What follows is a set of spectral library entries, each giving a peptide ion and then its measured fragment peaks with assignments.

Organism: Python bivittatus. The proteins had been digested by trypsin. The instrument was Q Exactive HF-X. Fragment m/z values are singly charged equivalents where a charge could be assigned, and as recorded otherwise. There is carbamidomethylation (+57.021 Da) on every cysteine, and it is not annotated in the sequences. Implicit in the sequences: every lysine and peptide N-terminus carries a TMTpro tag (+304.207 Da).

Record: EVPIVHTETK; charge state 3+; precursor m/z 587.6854
110.07 100 imm H
156.08 25
195.09 6
213.10 10
230.17 10
233.18 5
237.13 6 internal VH
239.11 7 internal HT
305.21 10 tag ion
323.22 4
327.14 4
388.29 6
434.26 28 b1
451.32 17 y1
505.33 6 a2
533.33 66 b2
552.37 20 y2
620.32 10
630.38 18 b3
663.40 4 y3-H2O
681.41 18 y3
715.47 12 a4
743.46 44 b4
782.46 30 y4
792.45 7
814.54 4 a5
842.53 31 b5
901.51 20 y5-H2O
919.52 16 y5
979.59 5 b6
1000.58 4 y6-H2O
1080.64 5 b7
1109.64 14
1174.73 5
1194.73 4
1210.71 4 y8-H2O
1222.73 17
1228.72 5 y8
1321.80 11
1604.92 6
Estimated probability: 0.99